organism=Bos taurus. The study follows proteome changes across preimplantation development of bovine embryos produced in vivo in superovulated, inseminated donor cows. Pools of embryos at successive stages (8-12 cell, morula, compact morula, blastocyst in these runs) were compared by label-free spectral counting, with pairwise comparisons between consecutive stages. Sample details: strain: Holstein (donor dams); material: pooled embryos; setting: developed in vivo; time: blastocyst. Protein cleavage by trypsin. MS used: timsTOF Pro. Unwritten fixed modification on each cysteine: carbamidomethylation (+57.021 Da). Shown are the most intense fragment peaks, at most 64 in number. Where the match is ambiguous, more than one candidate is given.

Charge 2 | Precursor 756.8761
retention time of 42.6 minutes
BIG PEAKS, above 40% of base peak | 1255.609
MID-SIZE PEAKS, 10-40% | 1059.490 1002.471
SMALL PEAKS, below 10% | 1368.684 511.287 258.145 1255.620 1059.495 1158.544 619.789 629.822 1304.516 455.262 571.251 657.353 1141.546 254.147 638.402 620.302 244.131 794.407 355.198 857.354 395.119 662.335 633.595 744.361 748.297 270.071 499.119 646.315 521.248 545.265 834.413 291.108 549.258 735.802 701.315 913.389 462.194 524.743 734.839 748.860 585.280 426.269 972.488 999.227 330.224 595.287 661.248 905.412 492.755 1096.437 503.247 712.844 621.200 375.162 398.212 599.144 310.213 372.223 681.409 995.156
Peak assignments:
- 1002.471: y9
- 1368.684: y13
- 511.287: b6
- 258.145: b3
- 1255.620: y12
- 1059.495: y10
- 619.789: y12-NH3²⁺
- 1141.546: y11-NH3
- 355.198: b4
- 662.335: y6
- 521.248: y10-H2O²⁺
- 905.412: y8
- 310.213: LPV internal
Peptide: SGLPVGPENGEELSK
Match confidence: confident, 99%
Mods: none
Chemical formula: C64H105N17O25
Calculated monoisotopic mass: 1511.7468 Da
Matched intensity: 22%
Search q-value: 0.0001
From protein: Signal recognition particle receptor subunit alpha (SRPRA, Q3MHE8)
Residues: 193-207
Taxon: Bos taurus
Observed mass: 1511.738 Da